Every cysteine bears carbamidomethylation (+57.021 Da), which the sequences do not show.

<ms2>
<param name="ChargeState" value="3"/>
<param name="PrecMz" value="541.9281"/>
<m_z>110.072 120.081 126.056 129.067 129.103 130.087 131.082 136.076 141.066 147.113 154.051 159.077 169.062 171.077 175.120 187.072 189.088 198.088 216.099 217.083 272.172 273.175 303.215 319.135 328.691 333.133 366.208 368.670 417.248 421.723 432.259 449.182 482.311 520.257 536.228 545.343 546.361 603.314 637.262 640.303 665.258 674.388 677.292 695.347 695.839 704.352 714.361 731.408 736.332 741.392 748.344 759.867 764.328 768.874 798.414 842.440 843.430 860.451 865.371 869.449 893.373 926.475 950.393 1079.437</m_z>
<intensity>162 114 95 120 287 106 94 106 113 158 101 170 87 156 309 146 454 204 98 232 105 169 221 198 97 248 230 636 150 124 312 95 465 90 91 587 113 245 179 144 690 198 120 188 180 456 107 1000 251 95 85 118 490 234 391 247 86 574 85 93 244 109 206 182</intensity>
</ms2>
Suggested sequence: SEM(diox)REVEGELERK - 85%
Elemental formula: C64H110N20O27S | Mass error: +3.4 ppm | Matched intensity: 66% | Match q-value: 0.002 | Precursor neutral mass: 1622.762 Da | Residues the ladder does not order: M3-E5
Fragment assignments: 129.103 is y1-H2O; 130.087 is y1-NH3; 147.113 is y1; 159.077 is int(EG-CO); 169.062 is int(EG-H2O); 187.072 is int(EG); 189.088 is a2; 217.083 is b2; 273.175 is y4++; 303.215 is y2; 328.691 is y5-H2O++; 333.133 is b5++; 366.208 is y6++; 421.723 is y7-H2O++; 432.259 is y3; 449.182 is int(EM(diox)R); 545.343 is y4; 637.262 is a5; 665.258 is b5; 674.388 is y5; 695.347 is y11-H2O++; 695.839 is y11-NH3++; 704.352 is y11++; 731.408 is y6; 736.332 is a6; 759.867 is y12-H2O++; 764.328 is b6; 768.874 is y12++; 842.440 is y7-H2O; 843.430 is y7-NH3; 860.451 is y7; 865.371 is a7; 893.373 is b7; 950.393 is b8; 1079.437 is b9

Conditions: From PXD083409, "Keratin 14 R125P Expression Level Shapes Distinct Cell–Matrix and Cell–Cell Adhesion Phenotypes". Source species: Homo sapiens. Proteins were digested with trypsin. The instrument used was Q Exactive HF.